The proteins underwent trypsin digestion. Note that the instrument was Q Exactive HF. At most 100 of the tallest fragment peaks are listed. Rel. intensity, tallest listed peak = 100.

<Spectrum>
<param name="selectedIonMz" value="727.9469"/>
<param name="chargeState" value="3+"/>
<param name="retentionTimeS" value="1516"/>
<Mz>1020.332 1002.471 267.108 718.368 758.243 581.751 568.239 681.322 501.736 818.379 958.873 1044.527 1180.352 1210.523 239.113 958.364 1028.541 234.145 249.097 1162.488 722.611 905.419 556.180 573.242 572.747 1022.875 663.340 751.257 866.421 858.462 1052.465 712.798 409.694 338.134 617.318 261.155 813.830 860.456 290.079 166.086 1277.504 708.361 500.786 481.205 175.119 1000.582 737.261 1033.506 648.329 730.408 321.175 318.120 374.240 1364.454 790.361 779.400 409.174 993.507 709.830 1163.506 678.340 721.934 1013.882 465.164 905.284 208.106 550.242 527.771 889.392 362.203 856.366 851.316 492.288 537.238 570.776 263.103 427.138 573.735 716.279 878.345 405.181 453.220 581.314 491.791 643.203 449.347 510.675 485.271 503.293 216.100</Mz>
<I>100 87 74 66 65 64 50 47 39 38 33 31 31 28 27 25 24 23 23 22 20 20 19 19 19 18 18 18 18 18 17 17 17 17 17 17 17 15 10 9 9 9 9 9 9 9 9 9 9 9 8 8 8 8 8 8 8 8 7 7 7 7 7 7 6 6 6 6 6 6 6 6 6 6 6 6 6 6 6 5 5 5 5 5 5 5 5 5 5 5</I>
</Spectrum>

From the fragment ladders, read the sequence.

The precursor m/z of 727.9469 at charge 3+ translates to a neutral mass of 2180.819 Da.

Reading from the C-terminal end, the y series starts at water plus a proton (19.018):
y2 234.145: +215.127 = a mass that would fit K + S
y3 321.175: +87.030 = S
y4 481.205: +160.030 = C(+57.02)
y5 568.239: +87.034 = S
y6 681.322: +113.083 = L/I
y7 818.379: +137.057 = H
y8 905.419: +87.040 = S
y9 1002.471: +97.052 = P
y10 1162.488: +160.017 = C(+57.02)
y11 1277.504: +115.016 = D
From the final y ion to the full peptide (MH+): 904.32 = unidentified residues

Reading the b ions from the N-terminus, with a proton (1.007) as the start:
b2 267.108: +266.101 = a mass that would fit E + H
b3 427.138: +160.030 = C(+57.02)
b4 556.180: +129.042 = E
b5 643.203: +87.023 = S
b6 758.243: +115.040 = D
b8 1020.332: +262.089 = a mass that would fit D + F, or M + M
b9 1180.352: +160.020 = C(+57.02)
b11 1364.454: +184.102 = a mass that would fit A + L/I, or P + S

Between the cleavages of b 758.243 and y 1277.504, by the precursor mass: 147.09 = F

That gives [266.101 Da]C[Carbamidomethyl]ESDFDC[Carbamidomethyl]PSHLSC[Carbamidomethyl]S[215.127 Da]; these steps do not settle the rest. Mass does not tell L from I, so L stands for either.

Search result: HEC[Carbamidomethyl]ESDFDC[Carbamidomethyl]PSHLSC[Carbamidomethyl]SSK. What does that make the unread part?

The gap of 266.101 is HE, calculated 266.102.
The gap of 215.127 is SK, calculated 215.127.
Calculated mass 2180.820 Da; observed 2180.819 Da.

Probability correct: 99%
Peak identities: y2 (234.145), y3 (321.175), y4 (481.205), y5 (568.239), y6 (681.322), y7 (818.379), y7(2+) (409.694), y8 (905.419), y9 (1002.471), y9(2+) (501.736), y10 (1162.488), y10(2+) (581.751), y11 (1277.504), y12(2+) (712.798), y14(2+) (813.830), y15(2+) (878.345), y16(2+) (958.364), y17(2+) (1022.875), b2 (267.108), b3 (427.138), b4 (556.180), b5 (643.203), b6 (758.243), b8 (1020.332), b8(2+) (510.675), b9 (1180.352), b11 (1364.454), b12(2+) (751.257), b14(2+) (851.316), y10-H2O(2+) (572.747), y10-NH3(2+) (573.242), y17-H2O(2+) (1013.882), b2-H2O (249.097), a2 (239.113), prec-H2O(3+) (721.934), internal DF (263.103), internal EC[Carbamidomethyl] (290.079), y16(2+) isotope (958.873)